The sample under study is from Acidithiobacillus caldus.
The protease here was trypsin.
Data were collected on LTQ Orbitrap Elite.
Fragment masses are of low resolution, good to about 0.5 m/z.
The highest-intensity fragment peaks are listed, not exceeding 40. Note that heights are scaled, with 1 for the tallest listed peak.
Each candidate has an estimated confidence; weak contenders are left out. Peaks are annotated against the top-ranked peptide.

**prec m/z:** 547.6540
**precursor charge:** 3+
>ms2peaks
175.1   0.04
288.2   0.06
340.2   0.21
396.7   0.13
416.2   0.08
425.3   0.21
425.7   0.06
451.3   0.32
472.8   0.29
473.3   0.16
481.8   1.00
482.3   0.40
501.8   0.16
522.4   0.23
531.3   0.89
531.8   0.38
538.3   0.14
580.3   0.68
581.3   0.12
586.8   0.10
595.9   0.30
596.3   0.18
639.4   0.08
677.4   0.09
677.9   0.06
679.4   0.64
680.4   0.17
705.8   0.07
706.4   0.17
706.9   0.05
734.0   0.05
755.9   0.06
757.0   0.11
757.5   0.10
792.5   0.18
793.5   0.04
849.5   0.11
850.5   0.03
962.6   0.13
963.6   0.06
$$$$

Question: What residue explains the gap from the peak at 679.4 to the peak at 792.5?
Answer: Observed difference: 113.1. Matching residue: leucine or isoleucine (L/I). Residue mass: 113.1.

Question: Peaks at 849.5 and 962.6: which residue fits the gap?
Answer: The spacing of 113.1 matches leucine or isoleucine (L/I), whose residue mass is 113.1.

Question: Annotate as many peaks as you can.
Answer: 175.1 -> y1 +R; 288.2 -> y2 +L; 451.3 -> y3 +Y; 580.3 -> y4 +E; 679.4 -> y5 +V; 340.2 -> y5^2; 792.5 -> y6 +L; 396.7 -> y6^2; 501.8 -> y8^2 +PL; 706.4 -> y12^2; 757.0 -> y13^2 +T; 639.4 -> b7; 849.5 -> b9 +PL; 425.7 -> b9^2; 962.6 -> b10 +L; 481.8 -> b10^2; 531.3 -> b11^2 +V; 595.9 -> b12^2 +E; 677.4 -> b13^2 +Y; 734.0 -> b14^2 +L; 416.2 -> b9-H2O^2; 472.8 -> b10-H2O^2; 586.8 -> b12-H2O^2; 522.4 -> b11-H2O^2 or b6-H2O; 581.3 -> y4 iso1; 680.4 -> y5 iso1; 793.5 -> y6 iso1; 850.5 -> b9 iso1; 963.6 -> b10 iso1

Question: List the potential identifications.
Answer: GATGRPVPLLVEYLR (prob. 99%)